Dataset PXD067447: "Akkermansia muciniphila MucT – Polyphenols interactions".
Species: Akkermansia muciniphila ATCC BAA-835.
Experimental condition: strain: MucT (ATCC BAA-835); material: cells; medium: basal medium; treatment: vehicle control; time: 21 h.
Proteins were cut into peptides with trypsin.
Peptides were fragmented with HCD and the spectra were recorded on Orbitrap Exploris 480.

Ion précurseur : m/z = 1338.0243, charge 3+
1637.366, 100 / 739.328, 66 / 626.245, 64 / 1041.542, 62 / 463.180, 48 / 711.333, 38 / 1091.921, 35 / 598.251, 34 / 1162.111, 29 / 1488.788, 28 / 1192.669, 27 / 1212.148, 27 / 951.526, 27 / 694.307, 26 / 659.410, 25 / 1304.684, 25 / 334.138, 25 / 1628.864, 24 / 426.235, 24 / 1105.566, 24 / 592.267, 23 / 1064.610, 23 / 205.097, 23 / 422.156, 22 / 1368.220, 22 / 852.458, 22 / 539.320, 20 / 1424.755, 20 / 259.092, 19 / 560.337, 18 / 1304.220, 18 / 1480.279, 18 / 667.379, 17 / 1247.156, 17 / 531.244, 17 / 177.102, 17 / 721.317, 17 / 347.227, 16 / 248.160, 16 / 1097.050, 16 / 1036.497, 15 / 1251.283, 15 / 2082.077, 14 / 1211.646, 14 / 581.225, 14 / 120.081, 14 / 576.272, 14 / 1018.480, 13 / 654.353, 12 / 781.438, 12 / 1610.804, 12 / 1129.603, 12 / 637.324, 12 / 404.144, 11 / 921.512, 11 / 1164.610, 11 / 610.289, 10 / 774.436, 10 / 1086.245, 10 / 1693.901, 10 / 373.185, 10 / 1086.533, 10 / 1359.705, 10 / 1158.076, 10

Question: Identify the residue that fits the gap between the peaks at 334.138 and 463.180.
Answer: It works out to 129.042, which fits glutamate (E) (residue mass 129.043).

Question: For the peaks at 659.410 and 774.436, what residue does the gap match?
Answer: Between the peaks lies a gap of 115.026, matching aspartate (D), for which the residue mass is 115.027.

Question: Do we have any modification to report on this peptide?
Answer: Nope.

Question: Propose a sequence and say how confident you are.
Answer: GFEEYLPTVQLQNAVLQPFQVTNTMNKFDVNVVTK - 99%

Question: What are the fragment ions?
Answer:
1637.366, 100 y29++ / 739.328, 66 b6+ / 626.245, 64 b5+ / 1041.542, 62 y18++ / 463.180, 48 b4+ / 711.333, 38 a6+ / 1091.921, 35 n/a / 598.251, 34 a5+ / 1162.111, 29 y20++ / 1488.788, 28 y26++ / 1192.669, 27 n/a / 1212.148, 27 y21++ isotope / 951.526, 27 n/a / 694.307, 26 n/a / 659.410, 25 y6+ / 1304.684, 25 n/a / 334.138, 25 b3+ / 1628.864, 24 y29-NH3++ / 426.235, 24 PTVQ internal / 1105.566, 24 y19++ / 592.267, 23 n/a / 1064.610, 23 n/a / 205.097, 23 b2+ / 422.156, 22 EEY internal / 1368.220, 22 y24++ / 852.458, 22 n/a / 539.320, 20 PTVQL internal / 1424.755, 20 y25++ / 259.092, 19 EE internal / 560.337, 18 y5+ / 1304.220, 18 n/a / 1480.279, 18 y26-NH3++ / 667.379, 17 PTVQLQ internal / 1247.156, 17 y22++ / 531.244, 17 n/a / 177.102, 17 a2+ / 721.317, 17 b6-H2O+ / 347.227, 16 y3+ / 248.160, 16 y2+ / 1097.050, 16 y19-NH3++ / 1036.497, 15 b9+ / 1251.283, 15 n/a / 2082.077, 14 y18+ / 1211.646, 14 y21++ / 581.225, 14 n/a / 120.081, 14 immonium F / 576.272, 14 n/a / 1018.480, 13 b9-H2O+ / 654.353, 12 n/a / 781.438, 12 n/a / 1610.804, 12 y14+ / 1129.603, 12 n/a / 637.324, 12 n/a / 404.144, 11 EEY-H2O internal / 921.512, 11 y8+ / 1164.610, 11 n/a / 610.289, 10 n/a / 774.436, 10 y7+ / 1086.245, 10 n/a / 1693.901, 10 y30++ / 373.185, 10 QPF internal / 1086.533, 10 n/a / 1359.705, 10 y24-NH3++ / 1158.076, 10 n/a

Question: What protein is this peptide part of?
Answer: Small ribosomal subunit protein uS9 (rpsI, B2URH5), residues 35 to 69.